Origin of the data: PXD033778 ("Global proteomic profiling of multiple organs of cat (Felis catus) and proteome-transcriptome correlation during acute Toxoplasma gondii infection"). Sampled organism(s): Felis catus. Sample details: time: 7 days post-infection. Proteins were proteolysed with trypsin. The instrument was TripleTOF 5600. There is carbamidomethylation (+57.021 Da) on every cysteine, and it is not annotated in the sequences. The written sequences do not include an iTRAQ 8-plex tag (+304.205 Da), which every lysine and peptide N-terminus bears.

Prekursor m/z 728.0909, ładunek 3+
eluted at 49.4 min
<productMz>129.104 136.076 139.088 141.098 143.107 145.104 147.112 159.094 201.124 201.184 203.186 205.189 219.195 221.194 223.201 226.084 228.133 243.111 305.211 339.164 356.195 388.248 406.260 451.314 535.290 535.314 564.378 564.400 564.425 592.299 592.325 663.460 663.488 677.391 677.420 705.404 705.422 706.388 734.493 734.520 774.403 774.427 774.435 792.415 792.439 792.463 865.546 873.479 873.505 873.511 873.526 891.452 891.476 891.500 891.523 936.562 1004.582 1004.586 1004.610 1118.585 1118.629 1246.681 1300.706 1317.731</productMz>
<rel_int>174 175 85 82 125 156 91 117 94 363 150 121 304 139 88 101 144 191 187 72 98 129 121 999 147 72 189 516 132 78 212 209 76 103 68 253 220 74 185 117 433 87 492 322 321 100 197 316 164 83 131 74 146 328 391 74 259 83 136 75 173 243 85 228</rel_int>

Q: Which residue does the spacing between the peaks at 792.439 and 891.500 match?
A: A difference of 99.061 is observed; it matches valine (V), residue mass 99.068.

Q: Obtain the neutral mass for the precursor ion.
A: Result 2181.251 Da; calc: (m/z − 1.00728) × 3.

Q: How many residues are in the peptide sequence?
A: A total of 15 residues.

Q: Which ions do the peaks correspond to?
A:
- y1, 451.314
- y2, 564.400
- y3, 663.460
- y4, 734.520
- y5, 865.546
- b1, 406.260
- b3, 592.325
- b4, 705.404
- b5, 792.439
- b6, 891.500
- b7, 1004.586
- b8, 1118.629
- b9, 1246.681
- b10, 1317.731
- b5-18, 774.427
- b6-18, 873.505
- b10-17, 1300.706
- tag ion, 305.211

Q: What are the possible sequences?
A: TEGLSVLNQAMAVIK
Confidence: 0.99